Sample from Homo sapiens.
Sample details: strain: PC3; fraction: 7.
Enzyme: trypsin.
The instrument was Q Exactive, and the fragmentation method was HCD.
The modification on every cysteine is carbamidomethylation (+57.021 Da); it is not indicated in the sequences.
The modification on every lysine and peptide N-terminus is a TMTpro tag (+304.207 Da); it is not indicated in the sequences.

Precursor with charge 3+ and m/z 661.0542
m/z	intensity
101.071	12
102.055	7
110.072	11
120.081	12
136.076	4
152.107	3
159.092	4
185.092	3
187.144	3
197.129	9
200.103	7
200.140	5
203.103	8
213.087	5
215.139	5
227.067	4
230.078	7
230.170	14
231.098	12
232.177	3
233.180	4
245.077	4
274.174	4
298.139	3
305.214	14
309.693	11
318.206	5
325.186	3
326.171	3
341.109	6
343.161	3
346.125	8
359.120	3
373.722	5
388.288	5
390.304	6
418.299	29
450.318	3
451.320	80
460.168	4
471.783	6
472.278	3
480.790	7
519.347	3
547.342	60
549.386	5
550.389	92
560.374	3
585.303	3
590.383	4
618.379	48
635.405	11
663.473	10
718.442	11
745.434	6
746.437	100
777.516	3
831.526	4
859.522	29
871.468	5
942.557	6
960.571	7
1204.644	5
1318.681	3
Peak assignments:
  746.437 b4
  550.389 y2
  451.320 y1
  547.342 b2
  618.379 b3
  859.522 b5
  418.299 b1
  305.214 tag ion
  101.071 imm(Q)
  231.098 TE internal
  718.442 a4
  663.473 y3
  197.129 LT-H2O internal
  203.103 TE-CO internal
  346.125 TEN[Deamidated] internal
  230.078 N[Deamidated]N internal
  960.571 b6
  200.103 AQ internal
  102.055 imm(E)
  390.304 a1
  942.557 b6-H2O
  341.109 EN[Deamidated]N-H2O internal
  1204.644 b8
  215.139 LT internal
  213.087 TE-H2O internal
  831.526 a5
  590.383 a3
  227.067 EN[Deamidated]-H2O internal
  245.077 EN[Deamidated] internal
  460.168 TEN[Deamidated]N internal
  519.347 a2
  187.144 LT-CO internal
  777.516 y4
  1318.681 b9
  359.120 EN[Deamidated]N internal
  343.161 N[Deamidated]NI internal
Matches: {"LEAQLTEN[Deamidated]NIVK": "probable"}
Molecular formula: C75[13C]14H151N17[15N]4O28; Theoretical neutral mass: 1980.1389 Da; Precursor mass error: +1.0 ppm; Explained intensity: 80%; Cleavages seen: 10 of 11; Order not shown by the fragments: E7-N8